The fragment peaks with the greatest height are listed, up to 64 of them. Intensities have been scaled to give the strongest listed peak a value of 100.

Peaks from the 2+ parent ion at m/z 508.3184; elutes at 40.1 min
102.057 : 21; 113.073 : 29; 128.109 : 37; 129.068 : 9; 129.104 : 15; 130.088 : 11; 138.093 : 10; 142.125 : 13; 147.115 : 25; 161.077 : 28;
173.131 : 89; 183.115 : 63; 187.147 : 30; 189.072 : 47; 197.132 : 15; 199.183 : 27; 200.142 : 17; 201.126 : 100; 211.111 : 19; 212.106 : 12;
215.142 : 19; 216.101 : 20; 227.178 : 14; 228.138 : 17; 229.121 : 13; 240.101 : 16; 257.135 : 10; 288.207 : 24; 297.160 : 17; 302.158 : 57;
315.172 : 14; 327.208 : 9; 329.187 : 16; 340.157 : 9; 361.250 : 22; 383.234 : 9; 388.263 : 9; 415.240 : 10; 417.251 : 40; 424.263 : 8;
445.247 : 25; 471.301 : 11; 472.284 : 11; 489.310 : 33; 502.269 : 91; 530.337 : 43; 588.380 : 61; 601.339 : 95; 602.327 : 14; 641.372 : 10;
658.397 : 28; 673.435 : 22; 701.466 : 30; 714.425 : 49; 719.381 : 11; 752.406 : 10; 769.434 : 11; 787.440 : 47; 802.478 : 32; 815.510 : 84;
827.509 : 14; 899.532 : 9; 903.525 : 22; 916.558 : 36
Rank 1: VTNLVQTIK
Chance of being right: 0.99
Formula: C45H82N12O14; Calculated mass: 1014.6073 Da; Error: +14.7 ppm; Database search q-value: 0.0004; Precursor neutral mass: 1014.622 Da; Order taken from the database: T7-I8
Peak labels:
| m/z | ion |
|---|---|
| 147.115 | y1 |
| 361.250 | y3 |
| 489.310 | y4 |
| 588.380 | y5 |
| 701.466 | y6 |
| 815.510 | y7 |
| 916.558 | y8 |
| 201.126 | b2 |
| 315.172 | b3 |
| 129.104 | y1-H2O |
| 130.088 | y1-NH3 |
| 471.301 | y4-H2O |
| 472.284 | y4-NH3 |
| 899.532 | y8-NH3 |
| 183.115 | b2-H2O |
| 297.160 | b3-H2O |
| 173.131 | a2 |
| 327.208 | int(NLV) |
| 329.187 | int(TNL) |
Probably co-isolated: GMIIVGPNSK (2+, m/z 508.29): b2 189.072, b3 302.158, y4 445.247, y5 502.269, y6 601.339, y7 714.425, y8 827.509

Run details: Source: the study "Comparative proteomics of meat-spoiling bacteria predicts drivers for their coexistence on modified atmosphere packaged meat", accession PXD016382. Experimental condition: material: bacterial cells; medium: meat simulation medium; time: exponential growth phase. Digestion enzyme: trypsin. Spectra were recorded on Q Exactive HF-X using HCD fragmentation.